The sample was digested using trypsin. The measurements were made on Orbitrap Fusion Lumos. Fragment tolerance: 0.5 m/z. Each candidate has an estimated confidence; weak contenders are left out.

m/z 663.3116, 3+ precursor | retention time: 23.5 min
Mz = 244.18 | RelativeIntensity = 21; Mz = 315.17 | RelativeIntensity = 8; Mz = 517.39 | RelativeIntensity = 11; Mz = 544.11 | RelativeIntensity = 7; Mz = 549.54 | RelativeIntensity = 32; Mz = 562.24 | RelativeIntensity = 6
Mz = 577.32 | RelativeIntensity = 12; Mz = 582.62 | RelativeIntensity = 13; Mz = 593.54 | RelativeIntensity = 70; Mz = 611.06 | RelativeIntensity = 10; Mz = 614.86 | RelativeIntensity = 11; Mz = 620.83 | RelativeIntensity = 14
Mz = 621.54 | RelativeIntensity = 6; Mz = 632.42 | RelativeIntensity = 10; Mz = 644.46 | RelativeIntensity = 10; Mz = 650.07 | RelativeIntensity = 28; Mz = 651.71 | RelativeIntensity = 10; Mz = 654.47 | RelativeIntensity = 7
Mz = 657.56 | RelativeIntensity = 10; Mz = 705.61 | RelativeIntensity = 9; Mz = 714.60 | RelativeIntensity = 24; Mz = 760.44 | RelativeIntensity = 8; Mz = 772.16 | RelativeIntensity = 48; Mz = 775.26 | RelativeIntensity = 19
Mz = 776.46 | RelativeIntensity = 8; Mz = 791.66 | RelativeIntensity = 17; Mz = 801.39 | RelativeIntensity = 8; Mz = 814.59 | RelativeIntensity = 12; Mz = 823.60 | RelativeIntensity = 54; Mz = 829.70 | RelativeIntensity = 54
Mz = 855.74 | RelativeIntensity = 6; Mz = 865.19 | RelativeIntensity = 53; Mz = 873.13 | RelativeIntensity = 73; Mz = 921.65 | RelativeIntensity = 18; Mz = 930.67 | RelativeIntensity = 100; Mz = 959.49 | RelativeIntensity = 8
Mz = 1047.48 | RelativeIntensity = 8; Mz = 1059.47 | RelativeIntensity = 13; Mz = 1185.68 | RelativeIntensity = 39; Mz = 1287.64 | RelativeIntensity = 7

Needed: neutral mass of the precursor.
Evaluating 3 × (m/z − 1.00728) gives 1986.913 Da.

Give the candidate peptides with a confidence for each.
GADSDDELPEKAKDNVER, probability 0.99

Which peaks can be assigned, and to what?
* 930.67 = y16 2+
* 873.13 = y15 2+
* 593.54 = y10 2+
* 829.70 = y14 2+
* 772.16 = y13 2+
* 1185.68 = y10
* 650.07 = y11 2+
* 714.60 = y12 2+
* 244.18 = b3
* 921.65 = y16-H2O 2+
* 620.83 = y16 3+
* 582.62 = y15 3+
* 814.59 = y7-NH3
* 614.86 = b12 2+
* 517.39 = y4
* 657.56 = p-H2O 3+
* 632.42 = y5
* 644.46 = y17 3+
* 705.61 = y12-H2O 2+
* 760.44 = y6
* 959.49 = y8